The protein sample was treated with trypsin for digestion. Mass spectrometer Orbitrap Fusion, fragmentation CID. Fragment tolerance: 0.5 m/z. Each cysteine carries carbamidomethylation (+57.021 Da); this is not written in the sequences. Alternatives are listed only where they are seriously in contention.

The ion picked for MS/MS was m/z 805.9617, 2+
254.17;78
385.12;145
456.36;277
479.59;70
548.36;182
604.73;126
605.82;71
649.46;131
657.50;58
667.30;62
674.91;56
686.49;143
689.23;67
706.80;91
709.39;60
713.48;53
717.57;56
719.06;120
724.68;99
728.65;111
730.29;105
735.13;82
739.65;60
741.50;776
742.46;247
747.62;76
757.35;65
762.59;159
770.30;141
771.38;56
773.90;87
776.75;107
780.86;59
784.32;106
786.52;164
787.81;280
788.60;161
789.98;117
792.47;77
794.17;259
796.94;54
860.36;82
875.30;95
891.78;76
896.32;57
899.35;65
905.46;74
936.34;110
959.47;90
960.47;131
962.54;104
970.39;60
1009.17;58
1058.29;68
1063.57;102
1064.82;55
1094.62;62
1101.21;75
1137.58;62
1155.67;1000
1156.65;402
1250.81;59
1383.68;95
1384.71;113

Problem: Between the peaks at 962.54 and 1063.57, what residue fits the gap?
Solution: The gap is 101.03, which matches threonine (T), residue mass 101.05.

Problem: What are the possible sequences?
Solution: VKDLPVFYTPYIR, almost certain, 99%

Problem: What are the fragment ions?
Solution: 1155.67 = y9 | 1156.65 = y9 isotope | 456.36 = b4 | 548.36 = y4 | 649.46 = y5 | 719.06 = b12++ | 962.54 = b8 | 1063.57 = b9 | 1383.68 = y11 | 959.47 = y7 | 1137.58 = y9-H2O | 1250.81 = y10-H2O | 796.94 = prec-H2O++

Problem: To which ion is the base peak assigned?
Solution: The ion y9 accounts for m/z 1155.67: the last 9 residues (PVFYTPYIR), charge 1+.